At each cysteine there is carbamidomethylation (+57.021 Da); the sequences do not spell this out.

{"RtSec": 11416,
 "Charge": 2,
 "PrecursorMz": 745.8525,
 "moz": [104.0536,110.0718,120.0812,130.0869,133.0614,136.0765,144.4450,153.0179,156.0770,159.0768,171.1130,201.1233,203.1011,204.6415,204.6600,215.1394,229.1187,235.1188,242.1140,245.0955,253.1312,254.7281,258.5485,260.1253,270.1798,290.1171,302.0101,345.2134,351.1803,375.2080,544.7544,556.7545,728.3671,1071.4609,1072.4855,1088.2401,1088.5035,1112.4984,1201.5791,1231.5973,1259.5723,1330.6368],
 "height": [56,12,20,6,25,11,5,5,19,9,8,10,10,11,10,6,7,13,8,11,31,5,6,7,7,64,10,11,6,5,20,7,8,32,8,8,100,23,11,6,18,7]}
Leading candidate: TGMLPANYIEFVN with a sodium ion in place of a proton (+21.982 Da); the site is not settled
ID confidence: 90%
Protein: Nebulette (NEBL, O76041)
Protein positions: 1002-1014
Taxon: Homo sapiens
Annotated peaks: 133.0614 (y1), 1088.5035 (y9), 1201.5791 (y10), 159.0768 (b2), 290.1171 (b3), 1112.4984 (b10), 1259.5723 (b11), 104.0536 (imm(M)), 120.0812 (imm(F)), 136.0765 (imm(Y))

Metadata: Species: Homo sapiens. Experimental condition: run type: pooled QC; method: Q Exactive HF-X, label-free data-dependent acquisition, unfractionated. Proteolysis: trypsin. The experiment used HCD for fragmentation.